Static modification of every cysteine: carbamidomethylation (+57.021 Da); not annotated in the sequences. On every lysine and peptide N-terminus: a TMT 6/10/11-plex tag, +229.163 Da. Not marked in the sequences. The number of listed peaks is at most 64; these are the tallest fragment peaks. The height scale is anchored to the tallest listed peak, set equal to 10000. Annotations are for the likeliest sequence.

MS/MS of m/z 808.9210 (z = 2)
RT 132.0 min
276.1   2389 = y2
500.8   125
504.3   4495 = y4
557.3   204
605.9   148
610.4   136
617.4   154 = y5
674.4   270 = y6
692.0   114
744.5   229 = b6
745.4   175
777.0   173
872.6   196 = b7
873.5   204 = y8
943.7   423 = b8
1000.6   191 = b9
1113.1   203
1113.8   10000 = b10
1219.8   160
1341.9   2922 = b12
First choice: AVSTGVQAGIPMPC
How sure: high, 90%
Calculated mass: 1615.8265 Da | Mass error: +0.6 ppm | Explained intensity: 94% | Bonds covered: 6 of 13 | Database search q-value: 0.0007 | Protein match: 6-phosphogluconate dehydrogenase, decarboxylating (PGD, P52209) | Residues: 409-422 | Species: Homo sapiens | Observed mass: 1615.827 Da | Specificity: one end was not made by the enzyme

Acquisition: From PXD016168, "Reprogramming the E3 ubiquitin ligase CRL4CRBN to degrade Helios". The sample was taken from Homo sapiens. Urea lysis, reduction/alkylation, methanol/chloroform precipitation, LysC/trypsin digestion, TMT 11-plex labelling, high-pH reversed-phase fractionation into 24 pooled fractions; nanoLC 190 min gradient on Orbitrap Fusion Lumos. Conditions of this sample: run type: fraction series; strain: Jurkat; material: cells; health: T-cell acute lymphoblastic leukemia cell line; time: 4 hours; tmt channels: vehicle (DMSO) x3, ALV1 1 µM, ALV2 1 µM; fraction: 17. The protease here was trypsin. Spectra were recorded on Orbitrap Fusion Lumos using CID fragmentation. MS2 resolution: low (0.5 m/z tolerance).